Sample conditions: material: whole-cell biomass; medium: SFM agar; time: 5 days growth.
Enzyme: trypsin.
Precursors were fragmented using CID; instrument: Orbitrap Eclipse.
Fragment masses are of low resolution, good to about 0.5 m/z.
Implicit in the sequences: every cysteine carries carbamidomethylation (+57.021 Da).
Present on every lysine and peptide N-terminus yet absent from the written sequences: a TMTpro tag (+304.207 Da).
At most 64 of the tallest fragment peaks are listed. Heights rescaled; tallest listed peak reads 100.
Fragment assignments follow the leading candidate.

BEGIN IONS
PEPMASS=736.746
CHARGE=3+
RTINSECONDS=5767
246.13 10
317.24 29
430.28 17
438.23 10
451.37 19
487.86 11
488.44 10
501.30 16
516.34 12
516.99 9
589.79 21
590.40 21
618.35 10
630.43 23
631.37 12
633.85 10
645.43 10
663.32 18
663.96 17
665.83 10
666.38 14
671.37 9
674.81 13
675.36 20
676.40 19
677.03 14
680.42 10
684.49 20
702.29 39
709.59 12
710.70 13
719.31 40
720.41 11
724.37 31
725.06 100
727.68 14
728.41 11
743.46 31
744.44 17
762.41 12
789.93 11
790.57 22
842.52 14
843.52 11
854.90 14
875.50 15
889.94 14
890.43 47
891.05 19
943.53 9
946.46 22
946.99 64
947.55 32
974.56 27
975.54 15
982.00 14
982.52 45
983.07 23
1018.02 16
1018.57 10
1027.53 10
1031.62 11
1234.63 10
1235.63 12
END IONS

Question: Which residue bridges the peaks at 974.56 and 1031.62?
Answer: The two peaks differ by 57.06; this matches glycine (G), residue mass 57.02.

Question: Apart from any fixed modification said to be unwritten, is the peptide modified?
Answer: Yes. To be listed: oxidation on M9.

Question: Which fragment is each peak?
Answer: 246.13 [y2 +AR], 317.24 [y3 +A], 430.28 [y4 +I], 501.30 [y5 +A], 630.43 [y6 +E], 743.46 [y7 +L], 842.52 [y8 +V], 943.53 [y9 +T], 1234.63 [y12 +GM[+15.9949]S], 762.41 [b5], 875.50 [b6 +L], 974.56 [b7 +V], 1031.62 [b8 +G], 789.93 [b13^2], 890.43 [b15^2 +EA], 946.99 [b16^2 +I], 982.52 [b17^2 +A], 589.79 [b9^2 or y11^2], 724.37 [y14^2 or b12-H2O^2], 631.37 [y6 M+1], 975.54 [b7 M+1]

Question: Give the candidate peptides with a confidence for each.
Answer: {"TIGADLVGM[+15.9949]STVLEAIAAR": 0.99}

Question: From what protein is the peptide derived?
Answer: Purine nucleoside phosphorylase (KY5_5050c, A0A291QES9), residues 205 to 223.

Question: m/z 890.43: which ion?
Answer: It is b15^2 at m/z 890.43: the first 15 residues (TIGADLVGMSTVLEA), charge 2+.

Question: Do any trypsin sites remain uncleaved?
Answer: Zero missed sites.